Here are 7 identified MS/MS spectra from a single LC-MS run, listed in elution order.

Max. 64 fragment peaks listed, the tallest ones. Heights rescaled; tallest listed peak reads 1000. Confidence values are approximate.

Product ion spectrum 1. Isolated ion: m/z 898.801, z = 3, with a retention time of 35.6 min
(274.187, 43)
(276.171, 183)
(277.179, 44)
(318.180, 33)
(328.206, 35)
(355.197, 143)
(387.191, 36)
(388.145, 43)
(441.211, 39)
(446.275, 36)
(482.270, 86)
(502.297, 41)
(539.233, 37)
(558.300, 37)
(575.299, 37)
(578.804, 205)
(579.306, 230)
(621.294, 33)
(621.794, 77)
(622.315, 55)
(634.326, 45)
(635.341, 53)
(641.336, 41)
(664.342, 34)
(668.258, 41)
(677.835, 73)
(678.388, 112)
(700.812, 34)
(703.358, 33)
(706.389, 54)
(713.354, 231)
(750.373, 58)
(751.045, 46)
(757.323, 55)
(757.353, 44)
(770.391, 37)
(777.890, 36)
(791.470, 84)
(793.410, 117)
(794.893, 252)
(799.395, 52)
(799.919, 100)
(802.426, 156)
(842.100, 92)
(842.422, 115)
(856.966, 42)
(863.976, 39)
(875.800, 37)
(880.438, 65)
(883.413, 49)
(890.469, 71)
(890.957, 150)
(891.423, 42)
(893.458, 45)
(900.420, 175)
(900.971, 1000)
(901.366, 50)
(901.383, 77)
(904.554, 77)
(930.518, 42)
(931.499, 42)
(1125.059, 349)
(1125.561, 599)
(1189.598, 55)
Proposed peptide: AVFKPYYDEAGIALPEKPAPFQSR (confidence 90%)
Intensity explained: 37% | Observed mass: 2693.381 Da
Marked peaks:
(274.187, 43) ?
(276.171, 183) ?
(277.179, 44) ?
(318.180, 33) b(3)
(328.206, 35) ?
(355.197, 143) internal-PEK
(387.191, 36) ?
(388.145, 43) ?
(441.211, 39) ?
(446.275, 36) b(4)
(482.270, 86) ?
(502.297, 41) ?
(539.233, 37) ?
(558.300, 37) ?
(575.299, 37) ?
(578.804, 205) y(10) 2+
(579.306, 230) y(10) 2+ iso1
(621.294, 33) b(11) 2+
(621.794, 77) ?
(622.315, 55) ?
(634.326, 45) y(5)
(635.341, 53) y(11) 2+
(641.336, 41) ?
(664.342, 34) ?
(668.258, 41) internal-PYYDE
(677.835, 73) b(12) 2+
(678.388, 112) ?
(700.812, 34) ?
(703.358, 33) ?
(706.389, 54) b(6)
(713.354, 231) b(13) 2+
(750.373, 58) ?
(751.045, 46) ?
(757.323, 55) ?
(757.353, 44) ?
(770.391, 37) ?
(777.890, 36) ?
(791.470, 84) ?
(793.410, 117) ?
(794.893, 252) ?
(799.395, 52) ?
(799.919, 100) ?
(802.426, 156) y(7)
(842.100, 92) y(22) 3+
(842.422, 115) ?
(856.966, 42) ?
(863.976, 39) ?
(875.800, 37) ?
(880.438, 65) ?
(883.413, 49) ?
(890.469, 71) ?
(890.957, 150) ?
(891.423, 42) ?
(893.458, 45) ?
(900.420, 175) ?
(900.971, 1000) ?
(901.366, 50) ?
(901.383, 77) ?
(904.554, 77) ?
(930.518, 42) y(8)
(931.499, 42) ?
(1125.059, 349) y(20) 2+
(1125.561, 599) y(20) 2+ iso1
(1189.598, 55) ?
Looks chimeric with: TVSNSFEEILPVPTHK (2+, m/z 899.47): y(4) 482.270, y(6) 678.388, y(7) 791.470, y(8) 904.554

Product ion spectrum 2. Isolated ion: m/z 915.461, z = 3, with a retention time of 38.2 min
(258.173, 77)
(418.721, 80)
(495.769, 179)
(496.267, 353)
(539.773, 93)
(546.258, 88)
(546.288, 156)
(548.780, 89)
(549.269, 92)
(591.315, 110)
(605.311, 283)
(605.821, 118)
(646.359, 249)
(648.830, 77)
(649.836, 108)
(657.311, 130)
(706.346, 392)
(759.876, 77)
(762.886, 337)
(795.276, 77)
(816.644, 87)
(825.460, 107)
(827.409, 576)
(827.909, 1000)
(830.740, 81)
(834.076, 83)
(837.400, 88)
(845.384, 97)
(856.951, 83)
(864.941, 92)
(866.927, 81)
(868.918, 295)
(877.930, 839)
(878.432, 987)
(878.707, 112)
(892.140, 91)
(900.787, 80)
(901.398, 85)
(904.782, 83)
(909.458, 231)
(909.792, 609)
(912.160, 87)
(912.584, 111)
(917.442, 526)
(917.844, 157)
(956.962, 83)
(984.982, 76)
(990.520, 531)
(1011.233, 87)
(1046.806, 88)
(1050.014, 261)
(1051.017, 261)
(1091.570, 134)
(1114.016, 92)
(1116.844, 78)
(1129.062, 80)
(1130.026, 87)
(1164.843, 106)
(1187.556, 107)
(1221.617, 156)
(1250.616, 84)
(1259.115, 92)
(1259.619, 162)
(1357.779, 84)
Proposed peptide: VKFDGVPHESISDLETPNYENILK (confidence 90%)
Intensity explained: 66% | Observed mass: 2743.361 Da
Marked peaks:
(258.173, 77) ?
(418.721, 80) ?
(495.769, 179) y(8) 2+
(496.267, 353) ?
(539.773, 93) b(10)-H2O 2+
(546.258, 88) ?
(546.288, 156) y(9) 2+
(548.780, 89) b(10) 2+
(549.269, 92) ?
(591.315, 110) ?
(605.311, 283) b(11) 2+
(605.821, 118) ?
(646.359, 249) b(6)
(648.830, 77) b(12) 2+
(649.836, 108) ?
(657.311, 130) ?
(706.346, 392) b(13) 2+
(759.876, 77) y(13)-NH3 2+
(762.886, 337) b(14) 2+
(795.276, 77) ?
(816.644, 87) ?
(825.460, 107) ?
(827.409, 576) b(15) 2+
(827.909, 1000) b(15) 2+ iso1
(830.740, 81) ?
(834.076, 83) ?
(837.400, 88) ?
(845.384, 97) ?
(856.951, 83) ?
(864.941, 92) ?
(866.927, 81) ?
(868.918, 295) b(16)-H2O 2+
(877.930, 839) b(16) 2+
(878.432, 987) b(16) 2+ iso1
(878.707, 112) ?
(892.140, 91) ?
(900.787, 80) ?
(901.398, 85) ?
(904.782, 83) ?
(909.458, 231) prec-H2O 3+
(909.792, 609) prec-NH3 3+
(912.160, 87) ?
(912.584, 111) ?
(917.442, 526) b(17)-H2O 2+
(917.844, 157) ?
(956.962, 83) ?
(984.982, 76) ?
(990.520, 531) y(8)
(1011.233, 87) ?
(1046.806, 88) ?
(1050.014, 261) y(18) 2+
(1051.017, 261) ?
(1091.570, 134) y(9)
(1114.016, 92) ?
(1116.844, 78) ?
(1129.062, 80) ?
(1130.026, 87) ?
(1164.843, 106) ?
(1187.556, 107) ?
(1221.617, 156) ?
(1250.616, 84) ?
(1259.115, 92) y(22) 2+
(1259.619, 162) y(22) 2+ iso1
(1357.779, 84) ?

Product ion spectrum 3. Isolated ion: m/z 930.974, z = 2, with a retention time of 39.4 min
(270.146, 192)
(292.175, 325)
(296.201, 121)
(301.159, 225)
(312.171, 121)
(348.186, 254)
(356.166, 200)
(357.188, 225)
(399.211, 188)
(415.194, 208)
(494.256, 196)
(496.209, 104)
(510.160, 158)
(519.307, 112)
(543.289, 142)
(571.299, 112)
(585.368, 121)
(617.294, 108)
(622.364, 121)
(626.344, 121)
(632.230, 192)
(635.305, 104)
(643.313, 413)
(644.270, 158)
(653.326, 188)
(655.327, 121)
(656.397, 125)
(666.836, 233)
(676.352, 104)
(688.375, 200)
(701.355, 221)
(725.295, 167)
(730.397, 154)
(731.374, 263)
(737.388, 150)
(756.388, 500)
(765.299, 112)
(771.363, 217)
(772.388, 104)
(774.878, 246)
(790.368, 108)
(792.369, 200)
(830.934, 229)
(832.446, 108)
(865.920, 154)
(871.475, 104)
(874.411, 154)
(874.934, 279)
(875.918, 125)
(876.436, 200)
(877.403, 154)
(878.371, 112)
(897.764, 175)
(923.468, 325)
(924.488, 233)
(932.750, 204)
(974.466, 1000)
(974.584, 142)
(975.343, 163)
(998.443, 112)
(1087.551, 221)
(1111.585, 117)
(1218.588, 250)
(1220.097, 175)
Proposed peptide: ISISELMLPSHTNFSGK (confidence 90%)
Intensity explained: 24% | Observed mass: 1859.933 Da
Marked peaks:
(270.146, 192) ?
(292.175, 325) ?
(296.201, 121) b(3)-H2O
(301.159, 225) ?
(312.171, 121) ?
(348.186, 254) ?
(356.166, 200) ?
(357.188, 225) ?
(399.211, 188) ?
(415.194, 208) ?
(494.256, 196) ?
(496.209, 104) ?
(510.160, 158) ?
(519.307, 112) ?
(543.289, 142) ?
(571.299, 112) ?
(585.368, 121) ?
(617.294, 108) ?
(622.364, 121) ?
(626.344, 121) ?
(632.230, 192) ?
(635.305, 104) y(6)-H2O
(643.313, 413) ?
(644.270, 158) ?
(653.326, 188) y(6)
(655.327, 121) ?
(656.397, 125) ?
(666.836, 233) ?
(676.352, 104) ?
(688.375, 200) ?
(701.355, 221) ?
(725.295, 167) ?
(730.397, 154) ?
(731.374, 263) ?
(737.388, 150) ?
(756.388, 500) b(7)-H2O
(765.299, 112) ?
(771.363, 217) ?
(772.388, 104) ?
(774.878, 246) ?
(790.368, 108) ?
(792.369, 200) ?
(830.934, 229) y(15) 2+
(832.446, 108) ?
(865.920, 154) y(16)-NH3 2+
(871.475, 104) ?
(874.411, 154) ?
(874.934, 279) ?
(875.918, 125) ?
(876.436, 200) ?
(877.403, 154) y(8)
(878.371, 112) ?
(897.764, 175) ?
(923.468, 325) ?
(924.488, 233) ?
(932.750, 204) ?
(974.466, 1000) y(9)
(974.584, 142) ?
(975.343, 163) ?
(998.443, 112) ?
(1087.551, 221) y(10)
(1111.585, 117) ?
(1218.588, 250) y(11)
(1220.097, 175) ?

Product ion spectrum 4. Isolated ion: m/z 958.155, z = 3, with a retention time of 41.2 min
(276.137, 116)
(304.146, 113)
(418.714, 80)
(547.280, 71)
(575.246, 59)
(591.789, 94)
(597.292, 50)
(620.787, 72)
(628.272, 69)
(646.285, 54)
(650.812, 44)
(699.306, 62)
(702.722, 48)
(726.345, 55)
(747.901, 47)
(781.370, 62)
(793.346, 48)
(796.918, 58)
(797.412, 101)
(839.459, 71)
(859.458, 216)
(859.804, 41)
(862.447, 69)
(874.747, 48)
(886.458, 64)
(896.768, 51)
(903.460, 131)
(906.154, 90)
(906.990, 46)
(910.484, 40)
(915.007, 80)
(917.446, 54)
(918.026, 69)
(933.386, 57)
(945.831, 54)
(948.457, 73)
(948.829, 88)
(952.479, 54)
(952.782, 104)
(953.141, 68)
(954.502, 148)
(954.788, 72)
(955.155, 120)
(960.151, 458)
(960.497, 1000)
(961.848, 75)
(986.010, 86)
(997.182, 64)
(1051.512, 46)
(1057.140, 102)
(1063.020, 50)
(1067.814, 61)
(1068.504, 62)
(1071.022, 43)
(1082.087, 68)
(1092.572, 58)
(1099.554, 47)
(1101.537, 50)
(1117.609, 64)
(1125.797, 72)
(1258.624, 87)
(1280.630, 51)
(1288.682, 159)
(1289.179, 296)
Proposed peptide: NNKPTPEQLKDIDVMVFDLQDVGTR (confidence 90%)
Intensity explained: 11% | Observed mass: 2871.443 Da
Marked peaks:
(276.137, 116) ?
(304.146, 113) ?
(418.714, 80) ?
(547.280, 71) y(5)
(575.246, 59) ?
(591.789, 94) ?
(597.292, 50) ?
(620.787, 72) ?
(628.272, 69) ?
(646.285, 54) ?
(650.812, 44) ?
(699.306, 62) ?
(702.722, 48) ?
(726.345, 55) ?
(747.901, 47) ?
(781.370, 62) b(7)
(793.346, 48) ?
(796.918, 58) b(14) 2+
(797.412, 101) ?
(839.459, 71) ?
(859.458, 216) ?
(859.804, 41) ?
(862.447, 69) b(15) 2+
(874.747, 48) ?
(886.458, 64) ?
(896.768, 51) ?
(903.460, 131) y(8)
(906.154, 90) ?
(906.990, 46) ?
(910.484, 40) ?
(915.007, 80) ?
(917.446, 54) y(16)-NH3 2+
(918.026, 69) ?
(933.386, 57) ?
(945.831, 54) ?
(948.457, 73) ?
(948.829, 88) ?
(952.479, 54) prec-NH3 3+
(952.782, 104) ?
(953.141, 68) ?
(954.502, 148) ?
(954.788, 72) ?
(955.155, 120) ?
(960.151, 458) ?
(960.497, 1000) ?
(961.848, 75) ?
(986.010, 86) ?
(997.182, 64) ?
(1051.512, 46) ?
(1057.140, 102) ?
(1063.020, 50) ?
(1067.814, 61) ?
(1068.504, 62) ?
(1071.022, 43) ?
(1082.087, 68) ?
(1092.572, 58) ?
(1099.554, 47) b(19) 2+
(1101.537, 50) ?
(1117.609, 64) ?
(1125.797, 72) ?
(1258.624, 87) y(22) 2+
(1280.630, 51) y(11)
(1288.682, 159) ?
(1289.179, 296) ?

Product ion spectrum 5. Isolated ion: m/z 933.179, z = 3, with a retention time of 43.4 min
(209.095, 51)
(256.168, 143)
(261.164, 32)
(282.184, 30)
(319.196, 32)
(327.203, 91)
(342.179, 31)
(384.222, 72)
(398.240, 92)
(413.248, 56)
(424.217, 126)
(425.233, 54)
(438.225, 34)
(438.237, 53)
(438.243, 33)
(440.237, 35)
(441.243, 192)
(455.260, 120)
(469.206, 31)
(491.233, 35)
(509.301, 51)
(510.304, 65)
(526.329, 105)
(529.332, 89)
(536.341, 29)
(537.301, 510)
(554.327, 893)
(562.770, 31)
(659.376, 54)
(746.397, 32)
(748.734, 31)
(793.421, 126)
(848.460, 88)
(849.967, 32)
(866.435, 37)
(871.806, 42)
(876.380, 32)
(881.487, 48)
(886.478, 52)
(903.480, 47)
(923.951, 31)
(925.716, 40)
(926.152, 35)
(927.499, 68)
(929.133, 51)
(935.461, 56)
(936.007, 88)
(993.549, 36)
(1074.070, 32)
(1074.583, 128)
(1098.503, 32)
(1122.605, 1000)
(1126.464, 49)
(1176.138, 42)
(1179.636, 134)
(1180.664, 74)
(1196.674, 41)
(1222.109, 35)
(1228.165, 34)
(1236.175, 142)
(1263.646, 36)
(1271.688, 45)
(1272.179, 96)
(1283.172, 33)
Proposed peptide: GVVANLPYITALPHFTTVPYNPLTAK (confidence 90%)
Intensity explained: 67% | Observed mass: 2796.515 Da
Marked peaks:
(209.095, 51) ?
(256.168, 143) b(3)
(261.164, 32) ?
(282.184, 30) ?
(319.196, 32) y(3)
(327.203, 91) b(4)
(342.179, 31) ?
(384.222, 72) internal-VVAN
(398.240, 92) internal-VANL
(413.248, 56) a(5)
(424.217, 126) b(5)-NH3
(425.233, 54) ?
(438.225, 34) ?
(438.237, 53) ?
(438.243, 33) ?
(440.237, 35) ?
(441.243, 192) b(5)
(455.260, 120) ?
(469.206, 31) ?
(491.233, 35) ?
(509.301, 51) ?
(510.304, 65) ?
(526.329, 105) ?
(529.332, 89) y(5)
(536.341, 29) ?
(537.301, 510) b(6)-NH3
(554.327, 893) b(6)
(562.770, 31) ?
(659.376, 54) internal-PYITAL
(746.397, 32) ?
(748.734, 31) ?
(793.421, 126) y(14) 2+
(848.460, 88) ?
(849.967, 32) y(15) 2+
(866.435, 37) ?
(871.806, 42) ?
(876.380, 32) ?
(881.487, 48) ?
(886.478, 52) y(8)-NH3
(903.480, 47) y(8)
(923.951, 31) ?
(925.716, 40) ?
(926.152, 35) ?
(927.499, 68) prec-NH3 3+
(929.133, 51) ?
(935.461, 56) ?
(936.007, 88) y(17) 2+
(993.549, 36) ?
(1074.070, 32) y(19) 2+
(1074.583, 128) ?
(1098.503, 32) ?
(1122.605, 1000) y(20) 2+
(1126.464, 49) ?
(1176.138, 42) ?
(1179.636, 134) ?
(1180.664, 74) ?
(1196.674, 41) ?
(1222.109, 35) ?
(1228.165, 34) ?
(1236.175, 142) y(22) 2+
(1263.646, 36) ?
(1271.688, 45) y(23) 2+
(1272.179, 96) y(23) 2+ iso1
(1283.172, 33) ?

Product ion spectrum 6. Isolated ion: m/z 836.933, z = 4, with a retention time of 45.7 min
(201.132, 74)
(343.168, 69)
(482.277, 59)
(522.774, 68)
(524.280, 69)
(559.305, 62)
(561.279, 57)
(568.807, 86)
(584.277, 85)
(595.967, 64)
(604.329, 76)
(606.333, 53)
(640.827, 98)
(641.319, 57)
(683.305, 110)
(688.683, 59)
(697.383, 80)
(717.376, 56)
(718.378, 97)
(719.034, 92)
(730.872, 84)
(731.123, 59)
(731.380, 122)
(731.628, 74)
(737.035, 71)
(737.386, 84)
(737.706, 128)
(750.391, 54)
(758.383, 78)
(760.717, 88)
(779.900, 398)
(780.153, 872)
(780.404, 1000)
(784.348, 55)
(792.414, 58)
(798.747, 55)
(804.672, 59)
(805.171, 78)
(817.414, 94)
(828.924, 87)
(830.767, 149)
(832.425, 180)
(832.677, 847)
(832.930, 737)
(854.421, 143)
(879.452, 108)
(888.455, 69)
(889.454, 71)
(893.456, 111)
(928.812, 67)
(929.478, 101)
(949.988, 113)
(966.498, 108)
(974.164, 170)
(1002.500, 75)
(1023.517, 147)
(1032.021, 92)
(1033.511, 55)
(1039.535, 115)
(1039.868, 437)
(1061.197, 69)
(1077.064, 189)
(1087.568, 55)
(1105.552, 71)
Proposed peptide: EVPVHFVGSIAFYLKDELQETFDKYELK (confidence 90%)
Intensity explained: 54% | Observed mass: 3343.703 Da
Marked peaks:
(201.132, 74) ?
(343.168, 69) ?
(482.277, 59) ?
(522.774, 68) ?
(524.280, 69) b(10)-H2O 2+
(559.305, 62) ?
(561.279, 57) ?
(568.807, 86) b(11) 2+
(584.277, 85) ?
(595.967, 64) y(14) 3+
(604.329, 76) ?
(606.333, 53) ?
(640.827, 98) ?
(641.319, 57) ?
(683.305, 110) ?
(688.683, 59) ?
(697.383, 80) ?
(717.376, 56) ?
(718.378, 97) ?
(719.034, 92) ?
(730.872, 84) ?
(731.123, 59) ?
(731.380, 122) ?
(731.628, 74) ?
(737.035, 71) y(17) 3+
(737.386, 84) ?
(737.706, 128) ?
(750.391, 54) ?
(758.383, 78) ?
(760.717, 88) y(18) 3+
(779.900, 398) y(26) 4+
(780.153, 872) y(26) 4+ iso1
(780.404, 1000) y(26) 4+ iso2
(784.348, 55) ?
(792.414, 58) ?
(798.747, 55) ?
(804.672, 59) y(27) 4+
(805.171, 78) ?
(817.414, 94) ?
(828.924, 87) ?
(830.767, 149) ?
(832.425, 180) prec-H2O 4+
(832.677, 847) prec-NH3 4+
(832.930, 737) prec-NH3 4+ iso1
(854.421, 143) ?
(879.452, 108) y(22) 3+
(888.455, 69) ?
(889.454, 71) ?
(893.456, 111) ?
(928.812, 67) ?
(929.478, 101) ?
(949.988, 113) y(15) 2+
(966.498, 108) b(17) 2+
(974.164, 170) y(24) 3+
(1002.500, 75) ?
(1023.517, 147) ?
(1032.021, 92) ?
(1033.511, 55) ?
(1039.535, 115) y(26) 3+
(1039.868, 437) ?
(1061.197, 69) ?
(1077.064, 189) ?
(1087.568, 55) ?
(1105.552, 71) ?

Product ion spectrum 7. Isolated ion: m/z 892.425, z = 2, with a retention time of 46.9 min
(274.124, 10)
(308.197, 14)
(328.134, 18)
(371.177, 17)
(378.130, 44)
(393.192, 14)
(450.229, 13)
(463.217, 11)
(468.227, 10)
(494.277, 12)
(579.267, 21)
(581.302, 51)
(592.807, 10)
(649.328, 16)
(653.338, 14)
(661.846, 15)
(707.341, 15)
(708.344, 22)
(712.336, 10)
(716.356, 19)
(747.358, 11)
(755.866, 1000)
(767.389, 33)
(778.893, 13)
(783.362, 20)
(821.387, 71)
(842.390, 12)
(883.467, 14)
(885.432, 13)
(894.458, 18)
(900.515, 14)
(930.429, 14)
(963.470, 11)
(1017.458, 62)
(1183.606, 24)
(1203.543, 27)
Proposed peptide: AAMPPLWSFGFWMSR (confidence 99%)
Intensity explained: 82% | Observed mass: 1782.835 Da
Marked peaks:
(274.124, 10) b(3)
(308.197, 14) internal-PPL
(328.134, 18) ?
(371.177, 17) b(4)
(378.130, 44) ?
(393.192, 14) y(3)
(450.229, 13) ?
(463.217, 11) ?
(468.227, 10) b(5)
(494.277, 12) internal-PPLW
(579.267, 21) y(4)
(581.302, 51) b(6)
(592.807, 10) ?
(649.328, 16) ?
(653.338, 14) ?
(661.846, 15) ?
(707.341, 15) y(11) 2+
(708.344, 22) ?
(712.336, 10) ?
(716.356, 19) ?
(747.358, 11) y(12)-NH3 2+
(755.866, 1000) y(12) 2+
(767.389, 33) b(7)
(778.893, 13) ?
(783.362, 20) y(6)
(821.387, 71) y(13) 2+
(842.390, 12) ?
(883.467, 14) ?
(885.432, 13) ?
(894.458, 18) ?
(900.515, 14) ?
(930.429, 14) y(7)
(963.470, 11) ?
(1017.458, 62) y(8)
(1183.606, 24) ?
(1203.543, 27) y(9)

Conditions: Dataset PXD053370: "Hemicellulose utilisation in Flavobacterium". The biological material was derived from Flavobacterium sp. F52. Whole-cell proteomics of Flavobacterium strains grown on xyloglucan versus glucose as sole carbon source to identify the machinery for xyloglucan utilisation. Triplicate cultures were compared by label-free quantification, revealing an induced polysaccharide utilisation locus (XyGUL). Proteins were proteolysed with trypsin. Instrument of acquisition: Orbitrap Fusion.